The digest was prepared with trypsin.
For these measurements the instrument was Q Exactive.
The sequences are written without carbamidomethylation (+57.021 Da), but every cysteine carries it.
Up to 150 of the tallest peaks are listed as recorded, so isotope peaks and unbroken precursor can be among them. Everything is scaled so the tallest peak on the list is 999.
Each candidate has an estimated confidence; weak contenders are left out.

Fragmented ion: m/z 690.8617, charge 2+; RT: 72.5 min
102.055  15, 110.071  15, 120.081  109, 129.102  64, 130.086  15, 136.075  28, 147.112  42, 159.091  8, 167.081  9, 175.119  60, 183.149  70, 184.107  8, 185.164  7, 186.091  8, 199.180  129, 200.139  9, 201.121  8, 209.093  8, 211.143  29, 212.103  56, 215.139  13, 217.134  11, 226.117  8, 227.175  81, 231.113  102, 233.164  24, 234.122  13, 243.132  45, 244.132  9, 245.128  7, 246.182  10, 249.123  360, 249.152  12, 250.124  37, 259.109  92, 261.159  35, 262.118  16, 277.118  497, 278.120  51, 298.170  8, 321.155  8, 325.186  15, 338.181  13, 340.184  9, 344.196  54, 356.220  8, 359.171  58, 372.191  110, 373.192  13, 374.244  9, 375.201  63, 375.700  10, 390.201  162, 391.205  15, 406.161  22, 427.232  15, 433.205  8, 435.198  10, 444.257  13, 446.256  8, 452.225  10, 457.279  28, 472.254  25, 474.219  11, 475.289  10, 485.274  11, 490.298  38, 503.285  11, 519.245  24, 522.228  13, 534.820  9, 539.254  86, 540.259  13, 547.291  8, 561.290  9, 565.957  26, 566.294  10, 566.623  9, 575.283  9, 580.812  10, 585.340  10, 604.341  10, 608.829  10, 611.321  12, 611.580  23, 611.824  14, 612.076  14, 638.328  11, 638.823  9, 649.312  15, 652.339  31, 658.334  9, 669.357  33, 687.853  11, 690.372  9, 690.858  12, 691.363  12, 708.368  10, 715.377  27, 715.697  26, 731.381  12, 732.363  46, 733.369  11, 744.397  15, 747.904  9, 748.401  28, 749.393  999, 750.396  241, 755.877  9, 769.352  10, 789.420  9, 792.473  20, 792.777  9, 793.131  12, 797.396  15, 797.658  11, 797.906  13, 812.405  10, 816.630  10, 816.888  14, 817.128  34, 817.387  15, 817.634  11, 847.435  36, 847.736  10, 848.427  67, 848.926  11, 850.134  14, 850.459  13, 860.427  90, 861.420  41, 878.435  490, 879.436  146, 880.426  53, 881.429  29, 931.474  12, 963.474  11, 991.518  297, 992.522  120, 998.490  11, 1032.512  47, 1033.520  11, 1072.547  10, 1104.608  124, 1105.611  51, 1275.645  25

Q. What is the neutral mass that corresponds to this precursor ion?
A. First m/z − 1.00728, then × 2: 1379.709 Da.

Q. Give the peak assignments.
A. 102.055: a1 | 120.081: F immonium | 136.075: Y immonium | 175.119: y1 | 199.180: internal LI-CO | 215.139: internal IE-CO | 227.175: internal LI | 233.164: internal FL-CO | 243.132: internal IE | 249.123: a2 | 250.124: a2+i | 259.109: b2-H2O | 261.159: internal FL | 277.118: b2 | 278.120: b2+i | 321.155: y2-NH3 | 338.181: y2 | 340.184: internal IEP | 356.220: internal LIE | 372.191: b3-H2O | 373.192: b3-H2O+i | 374.244: internal FLI | 375.201: y6²⁺ | 375.700: y6²⁺+i | 390.201: b3 | 391.205: b3+i | 435.198: y3-NH3 | 452.225: y3 | 475.289: a4 | 485.274: b4-H2O | 503.285: b4 | 522.228: y4-NH3 | 539.254: y4 | 540.259: y4+i | 575.283: internal PISNY | 652.339: y5 | 690.858: prec²⁺ | 691.363: prec²⁺+i | 731.381: y6-H2O | 732.363: y6-NH3 | 733.369: y6-NH3+i | 749.393: y6 | 750.396: y6+i | 860.427: y7-H2O | 878.435: y7 | 879.436: y7+i | 991.518: y8 | 992.522: y8+i | 1104.608: y9 | 1105.611: y9+i

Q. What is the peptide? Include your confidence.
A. EFLIEPISNYR
Conf.: 99%
Probable second peptide in the scan: LPNFILVDKGQNENPFVK/3 at m/z 691.38, with 147.112: y1 | 211.143: b2 | 246.182: y2 | 325.186: b3 | 472.254: b4 | 490.298: y4 | 585.340: b5 | 604.341: y5 | 847.435: y7 | 1032.512: y9